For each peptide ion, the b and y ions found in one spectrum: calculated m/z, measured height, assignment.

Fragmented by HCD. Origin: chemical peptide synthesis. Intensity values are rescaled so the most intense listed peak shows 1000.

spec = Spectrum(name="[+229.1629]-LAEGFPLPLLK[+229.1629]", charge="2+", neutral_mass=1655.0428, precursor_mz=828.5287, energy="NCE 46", moz=[343.25, 376.28, 414.29, 489.36, 543.33, 600.36, 602.44, 699.50, 747.42, 812.58, 844.48, 909.63, 957.56], i=[860, 660, 560, 410, 640, 1000, 110, 640, 660, 40, 110, 80, 110], ion=["b1", "y1", "b2", "y2", "b3", "b4", "y3", "y4", "b5", "y5", "b6", "y6", "b7"])

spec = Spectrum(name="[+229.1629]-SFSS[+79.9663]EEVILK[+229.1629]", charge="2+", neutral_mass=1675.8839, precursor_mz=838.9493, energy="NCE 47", moz=[317.20, 376.28, 464.27, 489.36, 551.30, 602.44, 701.51, 830.55], i=[1000, 830, 500, 590, 200, 290, 100, 40], ion=["b1", "y1", "b2", "y2", "b3", "y3", "y4", "y5"])

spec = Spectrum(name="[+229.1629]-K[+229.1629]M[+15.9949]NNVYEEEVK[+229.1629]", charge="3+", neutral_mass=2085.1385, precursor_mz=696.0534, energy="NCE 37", moz=[294.22, 376.28, 424.76, 475.34, 481.78, 531.31, 587.43, 604.39, 612.84, 677.37, 733.43, 741.89, 806.41, 855.94, 862.47, 962.55, 1025.54, 1124.60, 1238.65, 1352.69, 1353.72, 1710.88], i=[92, 1000, 80, 644, 609, 425, 92, 494, 241, 230, 712, 138, 184, 80, 701, 46, 919, 115, 57, 46, 46, 57], ion=["b1++", "y1", "b3++", "y2", "b4++", "b5++", "b1", "y3", "b6++", "b7++", "y4", "b8++", "b9++", "b10++", "y5", "b4", "y6", "y7", "y8", "y9", "b7", "b10"])

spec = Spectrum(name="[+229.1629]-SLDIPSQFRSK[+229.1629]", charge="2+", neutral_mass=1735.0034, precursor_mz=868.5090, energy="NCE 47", moz=[317.20, 376.28, 430.29, 463.31, 539.81, 545.31, 619.41, 658.40, 766.48, 894.54, 1078.62, 1191.70], i=[360, 150, 140, 140, 20, 1000, 20, 70, 20, 10, 50, 80], ion=["b1", "y1", "b2", "y2", "y7++", "b3", "y3", "b4", "y4", "y5", "y7", "y8"])

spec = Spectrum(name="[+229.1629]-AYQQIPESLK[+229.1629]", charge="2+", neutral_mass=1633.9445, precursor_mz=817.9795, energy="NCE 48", moz=[301.21, 376.28, 464.27, 489.36, 576.39, 592.33, 705.43, 720.39, 802.49, 833.47], i=[1000, 310, 560, 70, 110, 550, 30, 250, 120, 20], ion=["b1", "y1", "b2", "y2", "y3", "b3", "y4", "b4", "y5", "b5"])

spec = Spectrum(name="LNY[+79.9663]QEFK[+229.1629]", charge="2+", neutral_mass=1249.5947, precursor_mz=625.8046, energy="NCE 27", moz=[228.13, 376.28, 390.73, 471.16, 512.24, 523.34, 569.26, 599.22, 652.39, 728.27, 780.45, 875.33, 1023.47, 1137.52], i=[420, 890, 20, 580, 70, 1000, 430, 230, 860, 200, 430, 50, 450, 20], ion=["b2", "y1", "y4++", "b3", "y5++", "y2", "y6++", "b4", "y3", "b5", "y4", "b6", "y5", "y6"])

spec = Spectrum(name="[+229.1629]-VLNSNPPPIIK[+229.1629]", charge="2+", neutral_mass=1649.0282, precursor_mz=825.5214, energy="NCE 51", moz=[329.24, 376.28, 442.32, 489.36, 556.37, 602.44, 643.40, 699.50, 757.44, 796.55, 854.49, 893.60], i=[1000, 410, 410, 320, 410, 80, 160, 200, 160, 120, 10, 10], ion=["b1", "y1", "b2", "y2", "b3", "y3", "b4", "y4", "b5", "y5", "b6", "y6"])